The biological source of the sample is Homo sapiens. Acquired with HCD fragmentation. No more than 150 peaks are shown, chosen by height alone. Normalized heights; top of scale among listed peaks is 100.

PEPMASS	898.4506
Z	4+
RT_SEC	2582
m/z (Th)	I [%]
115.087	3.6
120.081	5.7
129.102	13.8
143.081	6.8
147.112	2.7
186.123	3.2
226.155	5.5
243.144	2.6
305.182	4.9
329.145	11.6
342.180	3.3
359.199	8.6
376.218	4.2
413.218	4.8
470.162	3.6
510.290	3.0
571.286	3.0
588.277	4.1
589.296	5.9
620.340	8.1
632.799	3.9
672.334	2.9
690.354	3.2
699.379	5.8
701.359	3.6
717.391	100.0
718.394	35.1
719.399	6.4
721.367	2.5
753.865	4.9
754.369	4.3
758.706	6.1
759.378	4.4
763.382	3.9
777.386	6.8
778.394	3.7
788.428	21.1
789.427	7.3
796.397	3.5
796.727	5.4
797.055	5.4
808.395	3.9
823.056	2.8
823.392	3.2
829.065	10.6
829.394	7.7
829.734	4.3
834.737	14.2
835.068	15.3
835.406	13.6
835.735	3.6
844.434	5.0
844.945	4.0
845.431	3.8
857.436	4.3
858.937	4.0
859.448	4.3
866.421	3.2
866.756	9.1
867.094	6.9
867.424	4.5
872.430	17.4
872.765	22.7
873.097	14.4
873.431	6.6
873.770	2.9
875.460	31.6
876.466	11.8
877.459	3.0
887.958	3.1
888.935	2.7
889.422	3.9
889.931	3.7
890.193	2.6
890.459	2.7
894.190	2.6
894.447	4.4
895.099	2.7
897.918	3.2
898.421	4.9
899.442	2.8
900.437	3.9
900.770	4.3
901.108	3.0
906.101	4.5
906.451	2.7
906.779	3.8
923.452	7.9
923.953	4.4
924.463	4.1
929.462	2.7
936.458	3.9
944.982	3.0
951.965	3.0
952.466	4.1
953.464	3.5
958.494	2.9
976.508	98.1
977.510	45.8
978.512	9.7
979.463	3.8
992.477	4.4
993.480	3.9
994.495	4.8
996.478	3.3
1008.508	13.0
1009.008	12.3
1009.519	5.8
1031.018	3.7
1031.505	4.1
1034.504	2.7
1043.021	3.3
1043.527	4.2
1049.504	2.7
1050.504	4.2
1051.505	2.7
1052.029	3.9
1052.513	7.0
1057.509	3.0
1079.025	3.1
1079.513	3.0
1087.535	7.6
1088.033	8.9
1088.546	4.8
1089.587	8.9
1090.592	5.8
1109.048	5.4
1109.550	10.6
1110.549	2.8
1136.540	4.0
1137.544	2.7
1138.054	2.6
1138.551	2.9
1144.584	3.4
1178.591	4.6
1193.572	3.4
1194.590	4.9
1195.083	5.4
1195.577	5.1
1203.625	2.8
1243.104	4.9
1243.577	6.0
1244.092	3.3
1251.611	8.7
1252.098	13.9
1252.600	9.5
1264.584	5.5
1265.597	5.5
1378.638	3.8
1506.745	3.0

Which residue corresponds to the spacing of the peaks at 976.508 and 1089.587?
A difference of 113.079 is observed; it matches leucine or isoleucine (L/I), residue mass 113.084.

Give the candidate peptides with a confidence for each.
[+42.0106]-PSGGGRFSGFGSGAGGKPLEGLSNGNNITSAPPFASAK
P(correct): 90%
Runners-up: nothing close

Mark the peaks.
* 147.112 = y1
* 305.182 = y3
* 376.218 = y4
* 620.340 = y6
* 717.391 = y7
* 359.199 = y7^2+
* 788.428 = y8
* 875.460 = y9
* 976.508 = y10
* 1089.587 = y11
* 1203.625 = y12
* 994.495 = y20^2+
* 1043.021 = y21^2+
* 992.477 = b10
* 1049.504 = b11
* 1136.540 = b12
* 1264.584 = b14
* 632.799 = b14^2+
* 1378.638 = b16
* 1506.745 = b17
* 753.865 = b17^2+
* 858.937 = b19^2+
* 923.452 = b20^2+
* 951.965 = b21^2+
* 1008.508 = b22^2+
* 1052.029 = b23^2+
* 1109.048 = b24^2+
* 758.706 = b25^3+
* 1194.590 = b26^2+
* 1251.611 = b27^2+
* 834.737 = b27^3+
* 872.430 = b28^3+
* 906.101 = b29^3+
* 129.102 = y1-H2O
* 699.379 = y7-H2O
* 857.436 = y9-H2O
* 958.494 = y10-H2O
* 929.462 = y19-NH3^2+
* 1034.504 = y21-NH3^2+
* 588.277 = b13-H2O^2+
* 1243.104 = b27-NH3^2+
* 894.190 = precursor-NH3^4+
* 186.123 = internal GK
* 226.155 = internal KP
* 342.180 = internal NNI
* 413.218 = internal APPF
* 120.081 = imm(F)
* 718.394 = y7 isotope
* 719.399 = y7 2nd isotope
* 754.369 = b17^2+ isotope
* 789.427 = y8 isotope
* 835.068 = b27^3+ isotope
* 835.406 = b27^3+ 2nd isotope
* 835.735 = b27^3+ 3rd isotope
* 872.765 = b28^3+ isotope
* 873.097 = b28^3+ 2nd isotope
* 873.431 = b28^3+ 3rd isotope
* 876.466 = y9 isotope
* 894.447 = precursor-NH3^4+ isotope
* 923.953 = b20^2+ isotope
* 952.466 = b21^2+ isotope
* 977.510 = y10 isotope
* 978.512 = y10 2nd isotope
* 993.480 = b10 isotope
* 1009.008 = b22^2+ isotope
* 1009.519 = b22^2+ 2nd isotope
* 1043.527 = y21^2+ isotope
* 1090.592 = y11 isotope
* 1109.550 = b24^2+ isotope
* 1137.544 = b12 isotope
* 1138.551 = b12 2nd isotope
* 1195.083 = b26^2+ isotope
* 1195.577 = b26^2+ 2nd isotope
* 1265.597 = b14 isotope